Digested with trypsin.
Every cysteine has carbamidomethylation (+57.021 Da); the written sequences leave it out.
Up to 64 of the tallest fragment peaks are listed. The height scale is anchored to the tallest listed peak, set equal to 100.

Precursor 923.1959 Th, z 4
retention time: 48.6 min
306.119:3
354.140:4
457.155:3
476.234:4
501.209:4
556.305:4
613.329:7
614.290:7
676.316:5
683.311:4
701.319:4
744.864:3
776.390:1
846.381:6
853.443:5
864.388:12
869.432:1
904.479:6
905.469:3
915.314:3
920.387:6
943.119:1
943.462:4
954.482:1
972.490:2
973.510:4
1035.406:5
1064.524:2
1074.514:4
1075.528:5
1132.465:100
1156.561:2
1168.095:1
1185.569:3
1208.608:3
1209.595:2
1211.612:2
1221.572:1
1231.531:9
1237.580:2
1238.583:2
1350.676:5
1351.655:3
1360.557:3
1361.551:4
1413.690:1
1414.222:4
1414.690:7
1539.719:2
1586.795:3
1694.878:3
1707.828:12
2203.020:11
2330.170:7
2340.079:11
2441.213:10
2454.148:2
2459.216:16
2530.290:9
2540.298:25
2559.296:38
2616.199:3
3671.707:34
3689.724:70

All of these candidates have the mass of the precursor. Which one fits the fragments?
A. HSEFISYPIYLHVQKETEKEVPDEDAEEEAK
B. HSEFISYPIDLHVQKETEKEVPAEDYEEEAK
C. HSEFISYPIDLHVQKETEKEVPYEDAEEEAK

Candidate A, HSEFISYPIYLHVQKETEKEVPDEDAEEEAK.

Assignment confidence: 0.99
Identified fragments: b3 354.140, internal PDED 457.155, y4 476.234, b4 501.209, b5 614.290, y6 676.316, b6-18 683.311, b6 701.319, b7-18 846.381, b21(3+) 853.443, b7 864.388, y8 920.387, y9 1035.406, b9 1074.514, y10 1132.465, a10 1209.595, y11 1231.531, b10 1237.580, b10+i 1238.583, b11 1350.676, y12 1360.557, y12+i 1361.551, y24(2+) 1413.690, b13 1586.795, y19 2203.020, b19 2330.170, y20 2340.079, b20-18 2441.213, b20 2459.216, b21-18 2540.298, y22 2616.199, precursor 3689.724